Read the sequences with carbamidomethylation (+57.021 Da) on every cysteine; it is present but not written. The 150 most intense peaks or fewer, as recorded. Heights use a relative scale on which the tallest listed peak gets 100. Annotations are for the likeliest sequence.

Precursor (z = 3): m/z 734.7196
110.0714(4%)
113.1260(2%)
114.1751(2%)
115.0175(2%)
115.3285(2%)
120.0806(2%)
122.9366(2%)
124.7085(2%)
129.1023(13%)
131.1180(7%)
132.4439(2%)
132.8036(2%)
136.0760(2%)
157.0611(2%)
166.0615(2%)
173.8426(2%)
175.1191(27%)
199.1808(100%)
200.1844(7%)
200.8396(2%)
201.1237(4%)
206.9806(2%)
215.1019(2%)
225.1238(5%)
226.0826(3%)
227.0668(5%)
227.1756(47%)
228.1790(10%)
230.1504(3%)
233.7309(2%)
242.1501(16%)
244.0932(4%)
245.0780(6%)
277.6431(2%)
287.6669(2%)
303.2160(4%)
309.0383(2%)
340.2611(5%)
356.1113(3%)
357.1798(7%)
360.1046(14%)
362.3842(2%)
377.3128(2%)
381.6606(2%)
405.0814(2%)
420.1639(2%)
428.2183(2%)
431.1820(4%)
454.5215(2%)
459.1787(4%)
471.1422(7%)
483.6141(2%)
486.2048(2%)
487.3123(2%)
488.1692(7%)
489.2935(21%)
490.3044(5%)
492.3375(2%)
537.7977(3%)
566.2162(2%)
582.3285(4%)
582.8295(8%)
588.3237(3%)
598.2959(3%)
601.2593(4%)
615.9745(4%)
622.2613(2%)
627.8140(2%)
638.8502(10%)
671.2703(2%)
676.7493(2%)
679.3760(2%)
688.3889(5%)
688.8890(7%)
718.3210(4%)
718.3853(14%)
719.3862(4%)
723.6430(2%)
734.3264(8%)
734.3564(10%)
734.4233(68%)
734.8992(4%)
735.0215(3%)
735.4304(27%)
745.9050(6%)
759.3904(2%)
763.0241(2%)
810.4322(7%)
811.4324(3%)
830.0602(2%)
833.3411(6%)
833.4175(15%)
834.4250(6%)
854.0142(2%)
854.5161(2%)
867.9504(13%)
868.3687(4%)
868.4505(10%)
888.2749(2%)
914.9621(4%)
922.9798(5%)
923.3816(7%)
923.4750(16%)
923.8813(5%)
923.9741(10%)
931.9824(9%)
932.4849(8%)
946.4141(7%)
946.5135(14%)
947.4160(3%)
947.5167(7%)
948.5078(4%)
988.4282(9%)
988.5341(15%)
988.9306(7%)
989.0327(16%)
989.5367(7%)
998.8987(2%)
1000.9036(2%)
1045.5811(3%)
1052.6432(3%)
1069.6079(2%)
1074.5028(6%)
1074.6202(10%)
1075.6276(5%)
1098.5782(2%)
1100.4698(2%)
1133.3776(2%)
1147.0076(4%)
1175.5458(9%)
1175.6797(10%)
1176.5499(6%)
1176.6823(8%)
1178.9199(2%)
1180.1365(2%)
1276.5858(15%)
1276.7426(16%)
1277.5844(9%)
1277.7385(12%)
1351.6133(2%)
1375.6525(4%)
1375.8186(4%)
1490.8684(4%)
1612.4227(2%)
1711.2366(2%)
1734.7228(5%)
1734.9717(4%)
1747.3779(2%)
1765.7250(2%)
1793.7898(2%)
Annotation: 199.1808 (a2); 227.1756 (b2); 175.1191 (y1); 489.2935 (y3); 360.1046 (int. DED); 228.1790 (b2 iso1); 638.8502 (y10^2); 200.1844 (a2 iso1); 357.1798 (int. LQD); 340.2611 (b3); 303.2160 (y2); 588.3237 (y9^2); 537.7977 (y8^2); 679.3760 (y11-H2O^2)
First choice: IILQDEDVTTKIDNDWKR
Est. probability: 90%
Competing matches: none in contention
Modifications: none
Monoisotopic mass: 2201.1328 Da
Precursor error: +1.9 ppm
Species: Homo sapiens
Observed mass: 2201.137 Da
Order not shown by the fragments: Q4-V8, K11-D15

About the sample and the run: The sample was sourced from Homo sapiens. Sample conditions: clinical group: histologically normal; time: adult; material: frontal cortex; extract: basic reversed-phase peptide fractionation; method: basic reversed-phase fractionation, LTQ Orbitrap Elite; fraction: 16. Peptides were produced with trypsin as the protease. Ions fragmented via HCD.